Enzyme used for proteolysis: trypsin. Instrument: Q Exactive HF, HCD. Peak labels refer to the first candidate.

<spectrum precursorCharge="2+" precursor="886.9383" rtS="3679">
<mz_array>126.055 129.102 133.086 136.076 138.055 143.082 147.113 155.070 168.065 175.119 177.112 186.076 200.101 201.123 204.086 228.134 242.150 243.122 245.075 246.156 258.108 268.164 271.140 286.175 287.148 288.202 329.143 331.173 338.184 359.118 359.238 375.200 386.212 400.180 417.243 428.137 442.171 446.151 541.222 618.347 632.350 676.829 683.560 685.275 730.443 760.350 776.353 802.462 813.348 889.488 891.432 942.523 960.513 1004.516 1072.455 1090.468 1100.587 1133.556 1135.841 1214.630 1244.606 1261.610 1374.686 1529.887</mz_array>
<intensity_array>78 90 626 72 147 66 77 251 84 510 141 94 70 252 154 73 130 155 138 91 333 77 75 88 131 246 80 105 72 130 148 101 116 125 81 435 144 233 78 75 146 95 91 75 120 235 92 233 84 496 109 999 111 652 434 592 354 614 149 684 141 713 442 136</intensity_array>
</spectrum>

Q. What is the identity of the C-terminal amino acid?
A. R (arginine).

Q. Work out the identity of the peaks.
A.
175.119  y1
245.075  b2
288.202  y2
359.118  b3
417.243  y3
428.137  b4-H2O
446.151  b4
541.222  b5-H2O
730.443  y6
942.523  y8
1100.587  y10
1214.630  y11

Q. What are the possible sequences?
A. DENSINGTPDITVEIR
P(correct): 99%

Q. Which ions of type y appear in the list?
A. y1, y2, y3, y6, y8, y10 and y11.